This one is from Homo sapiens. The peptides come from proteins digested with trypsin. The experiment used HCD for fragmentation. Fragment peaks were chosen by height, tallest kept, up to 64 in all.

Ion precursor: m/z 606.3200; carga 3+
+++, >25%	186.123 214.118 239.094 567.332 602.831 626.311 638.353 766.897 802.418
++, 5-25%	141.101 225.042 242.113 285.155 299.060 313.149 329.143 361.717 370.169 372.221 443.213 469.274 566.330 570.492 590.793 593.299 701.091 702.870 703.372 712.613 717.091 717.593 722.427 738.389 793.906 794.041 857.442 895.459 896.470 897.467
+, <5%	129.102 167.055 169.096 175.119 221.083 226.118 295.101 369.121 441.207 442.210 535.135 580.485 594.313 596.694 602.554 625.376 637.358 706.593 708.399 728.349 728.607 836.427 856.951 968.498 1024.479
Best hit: NVAGAEAPPPQKRYYR (probable)
Calculated mass: 1815.9380 Da | Precursor error: +0.1 ppm | Explained intensity: 53% | Cleavages seen: 7 of 15 | From protein: tRNA (guanine-N(7)-)-methyltransferase (METTL1, Q9UBP6) | Position in protein: 7-22 | Order taken from the database: N1-V2, P8-Y15
Ions assigned: 175.119 -> y1, 602.831 -> y9^2+, 638.353 -> y10^2+, 702.870 -> y11^2+, 738.389 -> y12^2+, 766.897 -> y13^2+, 802.418 -> y14^2+, 214.118 -> b2, 285.155 -> b3, 896.470 -> y6-17, 594.313 -> y9-17^2+, 793.906 -> y14-17^2+, 186.123 -> a2, 141.101 -> internal AP-28, 169.096 -> internal AP, 226.118 -> internal PQ, 329.143 -> internal AGAE, 703.372 -> y11^2+ M+1, 897.467 -> y6-17 M+1